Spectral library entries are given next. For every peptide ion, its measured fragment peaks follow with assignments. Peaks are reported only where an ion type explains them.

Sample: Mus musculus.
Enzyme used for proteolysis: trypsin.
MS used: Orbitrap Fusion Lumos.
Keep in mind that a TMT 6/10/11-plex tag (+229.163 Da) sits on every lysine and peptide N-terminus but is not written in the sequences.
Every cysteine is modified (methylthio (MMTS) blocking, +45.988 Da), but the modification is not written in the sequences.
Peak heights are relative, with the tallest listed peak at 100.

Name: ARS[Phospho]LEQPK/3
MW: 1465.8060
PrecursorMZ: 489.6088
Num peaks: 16
229.16 6 b2^2
230.17 10 intact tag
237.17 5 y2^2
263.67 14 b3-98^2
312.66 9 b3^2
320.21 8 b4-98^2
376.28 12 y1
384.73 8 b5-98^2
433.72 13 b5^2
448.76 9 b6-98^2
456.95 100 precursor-98^3
473.33 46 y2
483.61 7 precursor-18^3
497.75 12 b6^2
584.36 8 y3-17
601.39 5 y3
Conf.: 0.99

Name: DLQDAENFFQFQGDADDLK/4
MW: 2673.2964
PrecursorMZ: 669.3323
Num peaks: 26
101.07 6 immonium Q
102.05 9 immonium E
120.08 53 immonium F
159.08 5 internal DA-28
187.07 6 internal DA
201.09 4 internal AE
230.17 18 intact tag
244.09 7 internal QD
276.13 22 internal FQ
345.20 8 b1
376.28 100 y1
423.20 5 internal FFQ
458.28 17 b2
489.36 44 y2
586.34 20 b3
604.39 29 y3
701.37 59 b4
719.41 24 y4
772.40 30 b5
790.45 12 y5
873.45 4 a6
901.45 28 b6
962.50 19 y7
1015.49 33 b7
1162.56 14 b8
1309.63 7 b9
Conf.: 0.99

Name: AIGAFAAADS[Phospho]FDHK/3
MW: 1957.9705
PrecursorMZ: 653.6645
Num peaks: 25
110.07 18 immonium H
120.08 54 immonium F
230.17 83 intact tag
257.17 48 y2^2
301.21 21 b1
314.68 22 y3^2
376.28 83 y1
414.29 20 b2
422.73 28 y5-98^2
471.31 23 b3
480.24 35 y6-98^2
513.33 72 y2
515.76 16 y7-98^2
542.35 90 b4
551.28 16 y8-98^2
621.00 74 precursor-98^3
628.36 34 y3
689.42 100 b5
760.45 73 b6
831.49 48 b7
844.45 16 y5-98
902.53 21 b8
959.48 31 y6-98
1017.55 18 b9
1030.51 25 y7-98
Conf.: 0.99